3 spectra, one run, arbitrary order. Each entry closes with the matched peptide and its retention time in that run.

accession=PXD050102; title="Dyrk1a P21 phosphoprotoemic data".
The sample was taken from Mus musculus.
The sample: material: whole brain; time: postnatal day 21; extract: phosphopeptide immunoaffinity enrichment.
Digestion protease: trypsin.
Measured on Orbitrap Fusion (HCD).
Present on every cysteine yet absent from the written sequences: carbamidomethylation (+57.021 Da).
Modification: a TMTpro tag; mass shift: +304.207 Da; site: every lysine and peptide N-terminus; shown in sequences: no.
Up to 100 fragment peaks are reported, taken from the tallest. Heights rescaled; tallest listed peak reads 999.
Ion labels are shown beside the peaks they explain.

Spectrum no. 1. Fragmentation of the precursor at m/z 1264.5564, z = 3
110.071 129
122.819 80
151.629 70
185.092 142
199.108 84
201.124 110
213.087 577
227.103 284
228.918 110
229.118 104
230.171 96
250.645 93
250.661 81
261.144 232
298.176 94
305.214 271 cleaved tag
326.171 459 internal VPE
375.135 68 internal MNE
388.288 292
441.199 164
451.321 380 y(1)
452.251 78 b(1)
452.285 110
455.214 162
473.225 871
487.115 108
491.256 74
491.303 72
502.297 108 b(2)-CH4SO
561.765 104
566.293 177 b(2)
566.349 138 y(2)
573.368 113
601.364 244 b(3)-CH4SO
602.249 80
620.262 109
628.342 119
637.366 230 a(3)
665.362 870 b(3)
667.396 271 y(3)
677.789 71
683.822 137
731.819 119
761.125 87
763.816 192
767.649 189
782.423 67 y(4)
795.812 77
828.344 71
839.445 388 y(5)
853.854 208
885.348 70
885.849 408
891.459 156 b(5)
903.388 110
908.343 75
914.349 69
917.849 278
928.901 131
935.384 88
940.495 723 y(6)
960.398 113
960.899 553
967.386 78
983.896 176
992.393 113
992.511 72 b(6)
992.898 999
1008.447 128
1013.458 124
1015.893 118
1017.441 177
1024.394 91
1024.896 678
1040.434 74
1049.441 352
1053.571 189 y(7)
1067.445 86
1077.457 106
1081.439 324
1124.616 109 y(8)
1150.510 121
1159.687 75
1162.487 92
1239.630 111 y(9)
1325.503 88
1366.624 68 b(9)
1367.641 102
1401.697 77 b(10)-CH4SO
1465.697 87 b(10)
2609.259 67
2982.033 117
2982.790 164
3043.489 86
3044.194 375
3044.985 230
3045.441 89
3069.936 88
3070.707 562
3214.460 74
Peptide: M[Oxidation]NVPETMNEVLDM[Oxidation]S[Phospho]DDEGEDAITGDTDK
Confidence: confident, 99%
Alternatives: none
RT: 123.2 min

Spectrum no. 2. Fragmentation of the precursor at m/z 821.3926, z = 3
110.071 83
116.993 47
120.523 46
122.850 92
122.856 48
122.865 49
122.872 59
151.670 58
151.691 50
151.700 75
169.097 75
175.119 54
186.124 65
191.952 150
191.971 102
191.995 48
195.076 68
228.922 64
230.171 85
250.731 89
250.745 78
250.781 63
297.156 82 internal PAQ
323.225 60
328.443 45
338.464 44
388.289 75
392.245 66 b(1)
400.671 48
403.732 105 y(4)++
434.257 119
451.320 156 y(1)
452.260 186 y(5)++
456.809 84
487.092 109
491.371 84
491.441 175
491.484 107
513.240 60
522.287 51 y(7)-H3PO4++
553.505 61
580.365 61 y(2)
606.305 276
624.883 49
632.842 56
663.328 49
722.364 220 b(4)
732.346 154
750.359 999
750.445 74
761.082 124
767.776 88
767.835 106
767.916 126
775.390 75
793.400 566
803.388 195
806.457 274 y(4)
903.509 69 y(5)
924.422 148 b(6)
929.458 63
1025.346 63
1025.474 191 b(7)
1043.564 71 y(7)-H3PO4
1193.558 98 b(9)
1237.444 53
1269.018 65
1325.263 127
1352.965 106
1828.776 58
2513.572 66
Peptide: SSQDSDTPAQAS[Phospho]PPEEK
Confidence: confident, 99%
Alternatives: none
RT: 46.2 min

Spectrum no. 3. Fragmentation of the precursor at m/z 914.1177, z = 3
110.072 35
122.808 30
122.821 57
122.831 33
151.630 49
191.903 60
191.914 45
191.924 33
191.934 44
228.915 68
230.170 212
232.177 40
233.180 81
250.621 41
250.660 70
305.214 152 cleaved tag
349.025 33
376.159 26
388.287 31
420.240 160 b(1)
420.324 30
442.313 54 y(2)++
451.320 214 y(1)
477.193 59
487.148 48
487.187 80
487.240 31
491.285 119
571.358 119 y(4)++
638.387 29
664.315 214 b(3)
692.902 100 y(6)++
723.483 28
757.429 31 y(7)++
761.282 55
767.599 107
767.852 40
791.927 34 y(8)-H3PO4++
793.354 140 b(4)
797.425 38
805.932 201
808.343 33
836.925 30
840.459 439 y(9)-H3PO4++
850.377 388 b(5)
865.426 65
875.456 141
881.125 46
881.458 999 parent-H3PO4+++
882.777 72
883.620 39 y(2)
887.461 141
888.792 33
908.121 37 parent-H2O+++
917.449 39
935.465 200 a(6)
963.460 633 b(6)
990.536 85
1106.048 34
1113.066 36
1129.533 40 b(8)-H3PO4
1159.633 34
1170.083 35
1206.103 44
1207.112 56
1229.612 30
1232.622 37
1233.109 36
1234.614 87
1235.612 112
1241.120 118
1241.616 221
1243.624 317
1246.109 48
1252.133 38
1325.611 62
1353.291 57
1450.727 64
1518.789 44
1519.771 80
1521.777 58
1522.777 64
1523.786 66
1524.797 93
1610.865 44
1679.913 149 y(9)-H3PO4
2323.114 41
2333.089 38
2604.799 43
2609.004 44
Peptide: DEDEGIPS[Phospho]ENEEEKK
Confidence: confident, 99%
Alternatives: none
RT: 57.0 min